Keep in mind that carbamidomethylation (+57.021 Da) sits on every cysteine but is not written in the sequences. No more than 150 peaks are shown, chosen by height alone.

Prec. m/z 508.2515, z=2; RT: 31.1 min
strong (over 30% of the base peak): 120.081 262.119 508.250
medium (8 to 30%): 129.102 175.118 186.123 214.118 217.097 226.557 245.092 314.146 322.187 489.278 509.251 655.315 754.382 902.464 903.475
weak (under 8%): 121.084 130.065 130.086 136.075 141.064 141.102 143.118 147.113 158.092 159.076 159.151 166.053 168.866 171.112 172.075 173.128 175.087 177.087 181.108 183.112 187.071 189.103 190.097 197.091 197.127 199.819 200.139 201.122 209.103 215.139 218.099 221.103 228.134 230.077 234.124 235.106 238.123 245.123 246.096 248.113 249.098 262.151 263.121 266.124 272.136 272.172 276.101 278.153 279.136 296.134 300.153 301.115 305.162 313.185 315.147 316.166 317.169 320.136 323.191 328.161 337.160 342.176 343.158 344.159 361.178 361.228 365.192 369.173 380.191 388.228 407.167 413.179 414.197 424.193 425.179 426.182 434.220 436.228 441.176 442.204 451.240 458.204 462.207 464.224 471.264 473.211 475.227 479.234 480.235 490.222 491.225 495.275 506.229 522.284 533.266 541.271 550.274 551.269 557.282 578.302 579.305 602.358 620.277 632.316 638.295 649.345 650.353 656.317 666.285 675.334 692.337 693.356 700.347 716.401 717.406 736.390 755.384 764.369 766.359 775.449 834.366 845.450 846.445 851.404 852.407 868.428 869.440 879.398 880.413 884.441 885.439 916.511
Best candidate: FNVNVQHAS
Certainty: 99%
Modified residues: none
Monoisotopic mass: 1014.4883 Da
Mass error: +0.2 ppm
Matched intensity: 53%
Cleavages seen: 7 of 8
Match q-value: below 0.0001
Protein's organism: Fervidobacterium pennivorans
Neutral mass: 1014.488 Da
Specificity: one end was not made by the enzyme
Order not fixed by the main ion series: A8-S9
Peak labels: y2 177.087, y3 314.146, y4 442.204, y5 541.271, y6 655.315, y6++ 328.161, y7 754.382, y8 868.428, b2 262.119, b4 475.227, y2-H2O 159.076, y3-H2O 296.134, y4-H2O 424.193, y4-NH3 425.179, y6-NH3 638.295, y8-NH3 851.404, b2-NH3 245.092, b4-NH3 458.204, a2 234.124, prec++ 508.250, int HA-CO 181.108, int NV-CO 186.123, int VQ-CO 200.139, int HA 209.103, int NV 214.118, int VQ 228.134, int QH 266.124, int VNV 313.185, int QHA 337.160, int NVQ 342.176, int VQH 365.192, int VQHA 436.228, int NVQH 479.234, imm. F 120.081, imm. F M+1 121.084, b2-NH3 M+1 246.096, b2 M+1 263.121, y3 M+1 315.147, y4-NH3 M+1 426.182, int NVQH M+1 480.235, y6 M+1 656.317, y7 M+1 755.384, y8-NH3 M+1 852.407

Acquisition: This sample is of Fervidobacterium pennivorans DSM 9078 origin. Sample details: strain: DSM 9078; genome: CP003260. Digestion protease: trypsin. Data were collected on Orbitrap Exploris 480.